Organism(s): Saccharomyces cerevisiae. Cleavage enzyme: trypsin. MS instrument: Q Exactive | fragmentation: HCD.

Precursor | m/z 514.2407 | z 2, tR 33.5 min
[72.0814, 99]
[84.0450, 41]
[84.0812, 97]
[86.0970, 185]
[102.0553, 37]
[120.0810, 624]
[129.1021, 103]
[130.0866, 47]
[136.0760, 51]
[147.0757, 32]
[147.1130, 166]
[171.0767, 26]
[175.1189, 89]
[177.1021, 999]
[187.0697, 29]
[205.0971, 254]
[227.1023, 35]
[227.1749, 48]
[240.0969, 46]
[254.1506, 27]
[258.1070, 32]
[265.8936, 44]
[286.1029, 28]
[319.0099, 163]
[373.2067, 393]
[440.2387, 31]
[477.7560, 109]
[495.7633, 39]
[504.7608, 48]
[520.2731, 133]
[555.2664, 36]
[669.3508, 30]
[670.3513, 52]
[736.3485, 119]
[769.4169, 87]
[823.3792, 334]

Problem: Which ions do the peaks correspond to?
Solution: 147.1130 is y1, 373.2067 is y3, 520.2731 is y4, 736.3485 is y6, 823.3792 is y7, 205.0971 is b2, 129.1021 is y1-H2O, 130.0866 is y1-NH3, 177.1021 is a2, 227.1023 is internal PE, 84.0450 is imm. E-H2O, 84.0812 is imm. K-NH3, 102.0553 is imm. E, 120.0810 is imm. F

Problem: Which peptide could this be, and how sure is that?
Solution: GFSSEFPEK 99%

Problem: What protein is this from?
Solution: Periodic tryptophan protein 1 (PWP1, P21304), residues 11 to 19.

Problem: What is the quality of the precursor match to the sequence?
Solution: The theoretical value, m/z 514.2402, yields a relative error of +1.0 ppm.

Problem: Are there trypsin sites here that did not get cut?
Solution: None.

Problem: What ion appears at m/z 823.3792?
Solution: You are looking at y7 at m/z 823.3792, which corresponds to the last 7 residues (SSEFPEK), charge 1+.